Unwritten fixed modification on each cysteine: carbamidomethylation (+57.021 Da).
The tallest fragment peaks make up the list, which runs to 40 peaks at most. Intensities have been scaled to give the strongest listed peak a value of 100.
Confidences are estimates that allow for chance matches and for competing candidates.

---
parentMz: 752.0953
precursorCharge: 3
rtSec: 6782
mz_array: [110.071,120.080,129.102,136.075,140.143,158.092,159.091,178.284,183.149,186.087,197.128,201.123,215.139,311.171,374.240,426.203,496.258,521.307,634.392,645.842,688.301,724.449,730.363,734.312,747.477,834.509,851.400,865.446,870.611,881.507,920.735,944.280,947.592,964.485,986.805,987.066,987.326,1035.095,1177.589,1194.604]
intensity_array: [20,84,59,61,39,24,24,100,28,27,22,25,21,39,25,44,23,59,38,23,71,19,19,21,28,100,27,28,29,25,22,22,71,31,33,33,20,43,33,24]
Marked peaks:
120.080  imm F
129.102  y1-18
158.092  a2
186.087  b2
201.123  internal SL
374.240  y3
521.307  y4
634.392  y5
747.477  y6
834.509  y7
865.446  b8
947.592  y8
1035.095  y18^2
1194.604  b11
Suggested sequence: NAPPEKEVIESLLSLLFVQK [90%]
PTMs: none; Molecular formula: C104H172N24O31; Calculated mass: 2253.2620 Da; Bond coverage: 9 of 19; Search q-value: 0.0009; Organism: Homo sapiens; Precursor neutral mass: 2253.264 Da; Peptide ends: one end was not made by the enzyme; Order not shown by the fragments: N1-A2, P3-V8, I9-S11, V18-K20

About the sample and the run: This one is from Homo sapiens. Conditions of this sample: strain: U2OS; material: cells; genotype: overexpression of TMEM55B-GFP; extract: GFP immunoprecipitation, gel bands. The enzyme used for digestion was trypsin. Instrument = Orbitrap Fusion Lumos; fragmentation = HCD.